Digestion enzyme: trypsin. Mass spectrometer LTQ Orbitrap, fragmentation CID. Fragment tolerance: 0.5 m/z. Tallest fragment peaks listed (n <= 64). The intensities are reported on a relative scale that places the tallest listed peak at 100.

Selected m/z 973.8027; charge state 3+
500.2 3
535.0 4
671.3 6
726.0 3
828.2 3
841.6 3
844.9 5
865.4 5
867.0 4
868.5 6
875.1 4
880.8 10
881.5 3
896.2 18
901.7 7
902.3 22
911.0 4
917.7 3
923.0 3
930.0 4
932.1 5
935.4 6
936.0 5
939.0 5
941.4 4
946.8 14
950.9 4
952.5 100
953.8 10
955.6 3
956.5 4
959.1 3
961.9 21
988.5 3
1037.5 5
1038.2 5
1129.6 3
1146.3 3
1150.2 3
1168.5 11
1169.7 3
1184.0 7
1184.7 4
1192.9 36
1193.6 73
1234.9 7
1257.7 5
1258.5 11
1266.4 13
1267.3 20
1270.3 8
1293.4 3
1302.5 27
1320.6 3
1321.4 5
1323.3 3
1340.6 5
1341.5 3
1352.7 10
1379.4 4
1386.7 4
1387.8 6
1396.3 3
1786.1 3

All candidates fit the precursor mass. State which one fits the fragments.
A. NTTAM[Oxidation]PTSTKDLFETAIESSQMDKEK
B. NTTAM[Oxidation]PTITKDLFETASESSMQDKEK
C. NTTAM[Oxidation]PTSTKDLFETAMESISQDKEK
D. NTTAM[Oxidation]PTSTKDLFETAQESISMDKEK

B fits best. Counting the matched b and y ions gives 11 for A, 15 for B, 9 for C and 9 for D.

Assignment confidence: 90%
Annotated peaks:
952.5	y8
1168.5	y10
1340.6	y12
923.0	y16++
1037.5	y18++
1192.9	y21++
1266.4	y22++
1302.5	y23++
1352.7	y24++
902.3	y24+++
726.0	b13++
1258.5	b23++
896.2	y24-H2O+++
1169.7	y10 isotope
1341.5	y12 isotope